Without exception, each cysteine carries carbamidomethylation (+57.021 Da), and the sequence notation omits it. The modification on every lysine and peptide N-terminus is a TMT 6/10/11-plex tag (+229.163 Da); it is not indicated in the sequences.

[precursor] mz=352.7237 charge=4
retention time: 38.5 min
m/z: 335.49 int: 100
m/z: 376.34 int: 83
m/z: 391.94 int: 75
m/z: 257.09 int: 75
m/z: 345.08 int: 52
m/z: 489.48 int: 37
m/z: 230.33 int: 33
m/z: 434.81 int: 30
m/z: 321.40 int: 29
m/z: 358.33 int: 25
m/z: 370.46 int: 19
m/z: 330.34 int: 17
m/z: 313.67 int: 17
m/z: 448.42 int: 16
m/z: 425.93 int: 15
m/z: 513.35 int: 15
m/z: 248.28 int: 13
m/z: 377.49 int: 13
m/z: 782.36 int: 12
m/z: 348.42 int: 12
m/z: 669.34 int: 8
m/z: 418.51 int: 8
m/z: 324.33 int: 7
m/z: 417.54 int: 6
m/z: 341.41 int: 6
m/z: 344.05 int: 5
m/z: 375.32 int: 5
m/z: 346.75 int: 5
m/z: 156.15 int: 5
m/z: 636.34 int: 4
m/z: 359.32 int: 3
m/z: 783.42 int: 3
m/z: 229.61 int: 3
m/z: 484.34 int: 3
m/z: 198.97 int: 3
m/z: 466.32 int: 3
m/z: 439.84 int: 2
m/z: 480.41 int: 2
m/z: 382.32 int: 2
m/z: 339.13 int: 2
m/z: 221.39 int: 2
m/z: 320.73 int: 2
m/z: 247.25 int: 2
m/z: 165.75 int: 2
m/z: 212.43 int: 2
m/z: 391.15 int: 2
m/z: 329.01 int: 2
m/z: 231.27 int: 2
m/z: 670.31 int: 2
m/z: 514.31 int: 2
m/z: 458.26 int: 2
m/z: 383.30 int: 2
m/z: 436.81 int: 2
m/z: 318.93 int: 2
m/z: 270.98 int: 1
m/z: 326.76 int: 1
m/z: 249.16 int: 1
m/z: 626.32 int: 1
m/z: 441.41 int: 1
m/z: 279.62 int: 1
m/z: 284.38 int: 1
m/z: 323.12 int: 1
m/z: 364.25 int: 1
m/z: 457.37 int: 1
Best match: ADGVPIHLK, 95%
Elemental formula: C59[13C]8H112N14[15N]2O16 | Monoisotopic mass: 1406.8651 Da | Precursor mass error: +0.4 ppm | Explained intensity: 50% | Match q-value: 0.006 | From protein: Cytochrome c oxidase subunit 7A2-like, mitochondrial (Cox7a2l, Q99KD6) | Measured neutral mass: 1406.866 Da | Residues the ladder does not order: A1-P5
Ion assignments: {"b5(2+)": 335.49, "y1": 376.34, "b6(2+)": 391.94, "y2": 489.48, "y1-H2O": 358.33, "y4(2+)": 370.46, "y3(2+)": 313.67, "y1 M+1": 377.49, "b6": 782.36, "prec-H2O(4+)": 348.42, "b5": 669.34, "b6 M+1": 783.42, "b5 M+1": 670.31}

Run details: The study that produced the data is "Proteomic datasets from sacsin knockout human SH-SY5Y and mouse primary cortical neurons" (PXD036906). The sample analysed here came from Mus musculus. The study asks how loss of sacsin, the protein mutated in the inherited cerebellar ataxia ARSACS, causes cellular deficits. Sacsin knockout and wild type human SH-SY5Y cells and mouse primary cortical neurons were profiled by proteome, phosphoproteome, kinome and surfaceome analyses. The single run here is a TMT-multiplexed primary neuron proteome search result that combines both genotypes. Digestion enzyme: trypsin. Dissociation method: CID. Fragments were measured at unit resolution, so match them within 0.5 m/z.